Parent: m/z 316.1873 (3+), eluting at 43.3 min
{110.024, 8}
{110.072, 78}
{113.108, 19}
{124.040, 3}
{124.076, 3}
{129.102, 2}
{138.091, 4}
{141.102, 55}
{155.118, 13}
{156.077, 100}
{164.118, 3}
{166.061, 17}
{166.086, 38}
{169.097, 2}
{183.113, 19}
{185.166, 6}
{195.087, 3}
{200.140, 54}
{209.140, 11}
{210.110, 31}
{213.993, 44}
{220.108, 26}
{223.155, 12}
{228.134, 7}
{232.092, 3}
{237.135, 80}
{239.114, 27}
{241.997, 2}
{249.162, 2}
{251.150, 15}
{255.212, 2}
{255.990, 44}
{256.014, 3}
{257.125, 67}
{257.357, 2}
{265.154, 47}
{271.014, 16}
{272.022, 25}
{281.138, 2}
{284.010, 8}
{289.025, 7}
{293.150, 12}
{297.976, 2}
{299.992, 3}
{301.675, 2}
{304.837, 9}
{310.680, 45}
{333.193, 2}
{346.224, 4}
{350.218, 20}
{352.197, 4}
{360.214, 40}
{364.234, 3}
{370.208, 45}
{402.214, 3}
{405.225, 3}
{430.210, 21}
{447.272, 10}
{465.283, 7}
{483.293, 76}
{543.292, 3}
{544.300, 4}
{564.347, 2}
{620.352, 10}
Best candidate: NLVHIITH (almost certain)
Modified residues: none; Theoretical neutral mass: 945.5396 Da; Intensity explained: 57%; Backbone bonds with an ion: 6 of 7; Measured neutral mass: 945.540 Da
Explained peaks:
* 156.08 = y1
* 237.14 = internal VH
* 110.07 = immonium H
* 483.29 = y4
* 257.13 = y2
* 200.14 = a2
* 310.68 = y5++
* 370.21 = y3
* 360.21 = y6++
* 239.11 = y2-H2O
* 350.22 = internal LVH
* 251.15 = internal HI
* 223.16 = internal HI-CO
* 209.14 = internal VH-CO
* 620.35 = y5
* 465.28 = y4-H2O
* 228.13 = b2
* 352.20 = y3-H2O
* 364.23 = internal HII
* 301.68 = y5-H2O++

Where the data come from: Sampled organism(s): Homo sapiens. The data were collected using HCD fragmentation.